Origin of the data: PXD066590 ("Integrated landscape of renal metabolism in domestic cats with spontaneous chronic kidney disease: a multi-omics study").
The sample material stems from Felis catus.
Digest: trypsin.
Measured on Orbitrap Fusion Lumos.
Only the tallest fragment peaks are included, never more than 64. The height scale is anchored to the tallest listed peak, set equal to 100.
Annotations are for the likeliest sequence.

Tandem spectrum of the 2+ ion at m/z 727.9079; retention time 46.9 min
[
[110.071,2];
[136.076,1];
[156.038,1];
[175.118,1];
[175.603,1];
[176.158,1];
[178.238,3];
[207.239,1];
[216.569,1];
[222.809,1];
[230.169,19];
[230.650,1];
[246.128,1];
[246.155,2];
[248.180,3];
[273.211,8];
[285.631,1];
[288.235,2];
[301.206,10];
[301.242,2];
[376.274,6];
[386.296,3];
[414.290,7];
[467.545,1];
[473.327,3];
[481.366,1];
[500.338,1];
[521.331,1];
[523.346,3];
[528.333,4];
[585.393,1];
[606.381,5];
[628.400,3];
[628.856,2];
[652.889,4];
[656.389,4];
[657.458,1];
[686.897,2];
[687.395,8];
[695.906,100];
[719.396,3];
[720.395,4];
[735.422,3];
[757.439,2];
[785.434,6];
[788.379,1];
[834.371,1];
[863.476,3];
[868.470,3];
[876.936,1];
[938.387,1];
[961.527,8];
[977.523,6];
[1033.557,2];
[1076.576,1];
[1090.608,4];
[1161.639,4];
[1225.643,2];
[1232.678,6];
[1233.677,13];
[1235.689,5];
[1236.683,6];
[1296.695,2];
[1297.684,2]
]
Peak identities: 230.17: cleaved tag, 273.21: a_1+, 301.21: b_1+, 376.27: y_1+, 386.30: a_2+, 414.29: b_2+, 500.34: a_3+, 523.35: y_2+, 528.33: b_3+, 606.38: y_3-CH4SO+, 628.40: a_4+, 656.39: b_4+, 695.91: parent-CH4SO++, 719.40: parent-NH3++, 735.42: y_4-CH4SO+, 757.44: a_5+, 785.43: b_5+, 863.48: y_5-CH4SO+, 868.47: b_6-CH4SO+, 977.52: y_6-CH4SO+, 1090.61: y_7-CH4SO+
Interpretation: [TMT6plex]-AINQEM[Oxidation]FK[TMT6plex] (99%)
PTMs: a TMT 6/10/11-plex tag on the N-terminus, oxidation on M6 and a TMT 6/10/11-plex tag on K8; Elemental formula: C59[13C]8H109N13[15N]2O18S; Error: +0.5 ppm; Intensity explained: 64%; Backbone bonds with an ion: 7 of 7; Source protein: Glycine N-acyltransferase-like protein (GLYAT, A0ABI7YFY7); Residues: 161-168; Neutral mass: 1453.801 Da; Order not fixed by the main ion series: none